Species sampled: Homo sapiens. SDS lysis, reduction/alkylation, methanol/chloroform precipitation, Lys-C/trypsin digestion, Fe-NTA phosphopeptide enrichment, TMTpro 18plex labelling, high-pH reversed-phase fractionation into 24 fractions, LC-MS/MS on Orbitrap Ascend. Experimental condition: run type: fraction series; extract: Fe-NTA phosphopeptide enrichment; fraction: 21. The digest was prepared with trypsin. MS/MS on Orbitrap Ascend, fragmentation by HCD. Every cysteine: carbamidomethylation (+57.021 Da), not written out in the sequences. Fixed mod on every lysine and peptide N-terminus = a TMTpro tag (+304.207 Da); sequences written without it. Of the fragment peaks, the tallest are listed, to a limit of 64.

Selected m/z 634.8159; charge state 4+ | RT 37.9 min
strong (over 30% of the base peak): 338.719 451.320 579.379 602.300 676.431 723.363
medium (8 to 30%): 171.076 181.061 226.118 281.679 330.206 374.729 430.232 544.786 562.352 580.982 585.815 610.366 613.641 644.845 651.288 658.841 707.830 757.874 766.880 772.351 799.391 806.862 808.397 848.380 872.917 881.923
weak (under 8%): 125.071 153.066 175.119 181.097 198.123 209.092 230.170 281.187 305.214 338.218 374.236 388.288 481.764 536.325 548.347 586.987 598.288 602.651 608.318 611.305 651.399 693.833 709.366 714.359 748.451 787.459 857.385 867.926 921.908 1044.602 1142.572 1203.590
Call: SRPTSEGS[+79.9663]DIESTEPQK
Chance of being right: 0.70
Not ruled out: S[+79.9663]RPTSEGSDIESTEPQK (prob. 0.20); SRPTS[+79.9663]EGSDIESTEPQK (prob. 0.05)
Positional isomers that this scan does not fully resolve.
Protein match: La-related protein 7 (LARP7, Q4G0J3)
Species: Homo sapiens
Measured neutral mass: 2535.234 Da
Marked peaks, taking the likeliest candidate: [(676.431, "y3"), (602.300, "b9-H3PO4++"), (338.719, "y3++"), (451.320, "y1"), (723.363, "b11-H3PO4++"), (579.379, "y2"), (658.841, "b10-H3PO4++"), (651.288, "b9++"), (707.830, "b10++"), (772.351, "b11++"), (562.352, "y2-NH3"), (881.923, "b14-H3PO4++"), (806.862, "b12-H2O++"), (330.206, "y3-NH3++"), (226.118, "int. PQ"), (766.880, "b12-H3PO4++"), (544.786, "b8-H3PO4++"), (281.679, "y2-NH3++"), (198.123, "int. PQ-CO"), (787.459, "y4-H2O"), (481.764, "b6++"), (305.214, "tag ion"), (921.908, "b14-H2O++"), (1203.590, "b9-H3PO4"), (857.385, "b13-H2O++"), (548.347, "b2")]